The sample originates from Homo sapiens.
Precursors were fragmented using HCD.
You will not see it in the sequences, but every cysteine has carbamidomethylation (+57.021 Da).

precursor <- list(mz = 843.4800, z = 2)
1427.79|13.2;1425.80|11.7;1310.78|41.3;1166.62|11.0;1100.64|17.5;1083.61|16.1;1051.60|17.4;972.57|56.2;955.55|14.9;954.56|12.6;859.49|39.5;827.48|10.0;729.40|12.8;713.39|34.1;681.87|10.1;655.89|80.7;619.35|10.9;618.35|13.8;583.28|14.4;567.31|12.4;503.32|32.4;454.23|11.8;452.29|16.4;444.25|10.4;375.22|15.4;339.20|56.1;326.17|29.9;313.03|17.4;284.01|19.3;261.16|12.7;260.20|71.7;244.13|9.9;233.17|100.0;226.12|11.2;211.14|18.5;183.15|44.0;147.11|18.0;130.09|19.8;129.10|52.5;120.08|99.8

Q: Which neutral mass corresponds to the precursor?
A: In daltons, 1684.945, from (m/z − 1.00728) × 2.

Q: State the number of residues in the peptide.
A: The peptide has 14 residues.

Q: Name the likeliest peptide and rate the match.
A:
1) FIDPLQLLQDKDLK [0.99]

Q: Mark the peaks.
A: imm F = 120.08, y(1)-H2O = 129.10, y(1)-NH3 = 130.09, y(1) = 147.11, internal PL-CO = 183.15, internal PL = 211.14, a(2) = 233.17, internal DK = 244.13, y(2) = 260.20, b(2) = 261.16, internal IDP = 326.17, internal PLQ = 339.20, y(3) = 375.22, internal PLQL = 452.29, internal DPLQ = 454.23, y(4) = 503.32, y(5) = 618.35, y(11)++ = 655.89, y(7) = 859.49, y(8)-H2O = 954.56, y(8)-NH3 = 955.55, y(8) = 972.57, b(9)-NH3 = 1051.60, y(9)-NH3 = 1083.61, y(9) = 1100.64, b(10)-NH3 = 1166.62, y(11) = 1310.78, y(12) = 1425.80